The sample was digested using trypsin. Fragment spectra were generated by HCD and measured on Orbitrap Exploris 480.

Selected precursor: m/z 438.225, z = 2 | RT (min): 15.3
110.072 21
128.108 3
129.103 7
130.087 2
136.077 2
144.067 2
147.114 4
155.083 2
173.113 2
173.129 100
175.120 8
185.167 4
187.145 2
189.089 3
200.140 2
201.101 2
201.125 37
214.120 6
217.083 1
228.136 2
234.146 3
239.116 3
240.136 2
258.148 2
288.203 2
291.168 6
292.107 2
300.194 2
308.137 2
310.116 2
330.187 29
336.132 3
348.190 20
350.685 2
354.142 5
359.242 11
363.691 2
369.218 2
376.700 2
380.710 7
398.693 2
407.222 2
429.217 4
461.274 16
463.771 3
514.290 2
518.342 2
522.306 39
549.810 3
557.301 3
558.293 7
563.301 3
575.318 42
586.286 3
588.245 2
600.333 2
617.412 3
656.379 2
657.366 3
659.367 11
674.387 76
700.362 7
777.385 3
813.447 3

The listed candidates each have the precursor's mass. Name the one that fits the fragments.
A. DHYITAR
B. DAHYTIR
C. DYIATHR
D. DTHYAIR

DTHYAIR (D).

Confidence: 0.99
Fragment annotation: 110.072 [immonium H]; 136.077 [immonium Y]; 175.120 [y1]; 189.089 [a2]; 217.083 [b2]; 288.203 [y2]; 330.187 [y5++]; 336.132 [b3-H2O]; 354.142 [b3]; 359.242 [y3]; 380.710 [y6++]; 429.217 [precursor-H2O++]; 522.306 [y4]; 588.245 [b5]; 659.367 [y5]